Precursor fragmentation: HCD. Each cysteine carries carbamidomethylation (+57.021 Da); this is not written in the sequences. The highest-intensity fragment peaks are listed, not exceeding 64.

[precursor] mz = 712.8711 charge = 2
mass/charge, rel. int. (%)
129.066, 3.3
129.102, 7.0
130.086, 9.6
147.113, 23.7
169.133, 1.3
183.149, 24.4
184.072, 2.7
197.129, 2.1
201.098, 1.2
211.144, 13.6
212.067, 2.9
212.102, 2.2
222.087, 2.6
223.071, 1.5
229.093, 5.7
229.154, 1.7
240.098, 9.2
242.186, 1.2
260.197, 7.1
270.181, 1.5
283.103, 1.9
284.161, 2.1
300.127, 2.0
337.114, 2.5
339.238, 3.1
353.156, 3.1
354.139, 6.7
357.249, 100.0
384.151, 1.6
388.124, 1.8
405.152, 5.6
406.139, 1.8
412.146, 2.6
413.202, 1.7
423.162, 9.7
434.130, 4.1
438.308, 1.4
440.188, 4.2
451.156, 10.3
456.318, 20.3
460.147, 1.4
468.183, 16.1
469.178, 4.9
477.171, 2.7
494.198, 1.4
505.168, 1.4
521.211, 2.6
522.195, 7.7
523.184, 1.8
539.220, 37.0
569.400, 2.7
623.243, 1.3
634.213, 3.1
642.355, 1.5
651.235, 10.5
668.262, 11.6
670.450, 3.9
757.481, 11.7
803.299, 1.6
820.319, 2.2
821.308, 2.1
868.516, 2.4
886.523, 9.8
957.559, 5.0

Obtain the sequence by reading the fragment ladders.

The precursor ion (m/z 712.8711, charge 2+) has a neutral mass of 1423.728 Da.

The y ions, taken from the C-terminus, build up from water plus a proton (19.018):
y1 147.113: +128.095 = K
y2 260.197: +113.084 = L/I
y3 357.249: +97.052 = P
y4 456.318: +99.069 = V
y5 569.400: +113.082 = L/I
y6 670.450: +101.050 = T
y7 757.481: +87.031 = S
y8 886.523: +129.042 = E
y9 957.559: +71.036 = A
What remains between the final y ion and the whole peptide (MH+)? 467.18 = a stretch that the mass alone does not identify

b-ion series, N-terminus onward, starting at 1.007 (a proton):
b 240.098: +239.091 = a stretch that the mass alone does not identify
b 354.139: +114.041 = N
b 468.183: +114.044 = N
b 539.220: +71.037 = A
b 668.262: +129.042 = E

These singly charged ions give only part of the sequence: [239.091]NNAESTLVPLK. L = Leu or Ile.

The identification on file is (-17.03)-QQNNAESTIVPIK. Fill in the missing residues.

- (-17.03)-QQ: calculated 239.091, observed 239.091
Peptide mass: 1423.731 Da (calculated).

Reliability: 99%
Assigned peaks: 357.249 [y3+], 539.220 [b5+], 183.149 [internal PI-CO], 147.113 [y1+], 456.318 [y4+], 468.183 [b4+], 211.144 [internal PI], 757.481 [y7+], 668.262 [b6+], 651.235 [b6-NH3+], 451.156 [b4-NH3+], 886.523 [y8+], 130.086 [y1-NH3+], 240.098 [b2+], 522.195 [b5-NH3+], 260.197 [y2+], 129.102 [y1-H2O+], 354.139 [b3+], 229.093 [internal NN], 957.559 [y9+], 440.188 [a4+], 670.450 [y6+], 339.238 [y3-H2O+], 569.400 [y5+], 222.087 [b2-H2O+], 521.211 [b5-H2O+], 337.114 [b3-NH3+], 868.516 [y8-H2O+], 212.102 [a2+], 197.129 [internal VP], 300.127 [internal NNA], 223.071 [b2-NH3+], 438.308 [y4-H2O+], 169.133 [internal VP-CO], 201.098 [internal NN-CO], 242.186 [y2-H2O+]